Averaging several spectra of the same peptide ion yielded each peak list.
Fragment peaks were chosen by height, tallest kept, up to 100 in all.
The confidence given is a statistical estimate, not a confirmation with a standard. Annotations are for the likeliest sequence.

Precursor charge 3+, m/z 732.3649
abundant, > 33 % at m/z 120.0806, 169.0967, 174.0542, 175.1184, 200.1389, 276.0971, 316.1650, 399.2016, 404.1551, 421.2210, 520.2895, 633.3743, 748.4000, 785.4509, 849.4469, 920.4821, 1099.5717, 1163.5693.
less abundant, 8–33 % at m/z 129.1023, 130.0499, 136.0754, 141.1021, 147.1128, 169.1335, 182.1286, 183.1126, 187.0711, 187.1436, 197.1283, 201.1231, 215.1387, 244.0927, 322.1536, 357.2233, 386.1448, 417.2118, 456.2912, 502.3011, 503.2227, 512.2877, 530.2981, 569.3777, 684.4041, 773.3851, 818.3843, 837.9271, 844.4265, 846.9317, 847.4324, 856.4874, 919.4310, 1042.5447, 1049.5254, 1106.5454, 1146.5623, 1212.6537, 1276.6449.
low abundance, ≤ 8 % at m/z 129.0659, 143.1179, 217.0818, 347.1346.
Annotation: b3 at 404.16, y11 at 1163.57, immonium F at 120.08, y11-CH4SO at 1099.57, y4 at 520.29, b2 at 276.10, y7 at 849.45, internal-PA at 169.10, y3 at 421.22, y6 at 748.40, y7-CH4SO at 785.45, y8 at 920.48, y5 at 633.37, y1 at 175.12, internal-PAF at 316.17, b4 at 503.22, internal-PAFT at 417.21, y8-CH4SO at 856.49, y4-CH4SO at 456.29, y6-CH4SO at 684.40, y5-CH4SO at 569.38, y10 at 1106.55, y10-CH4SO at 1042.54, y3-CH4SO at 357.22, internal-TL-CO at 187.14, y2 at 322.15, internal-PA-CO at 141.10, y16++ M+1 at 847.43, b7 at 818.38, internal-PAFTL at 530.30, y12 at 1276.64, internal-GGE at 244.09, b3-H2O at 386.14, y9 at 1049.53, y12-CH4SO at 1212.65, y16++ at 846.93, internal-GE at 187.07, b8 at 919.43, internal-TL at 215.14, internal-VP at 197.13, b11 at 1146.56, y16-H2O++ at 837.93, internal-VP-CO at 169.13, internal-TD at 217.08, internal-W(+31.99)Q at 347.13
Peptide candidates: {"GW(+31.99)QVPAFTLGGEATDIVVM(+15.99)R": 0.99}
Mods: dioxidation on W2 and oxidation on M19 | Chemical formula: C97H151N25O31S | Matched intensity: 79% | Stretches of unproven order: G1-W2, P5-F7

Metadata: Organism: Escherichia coli. MS2 fragmentation method: HCD.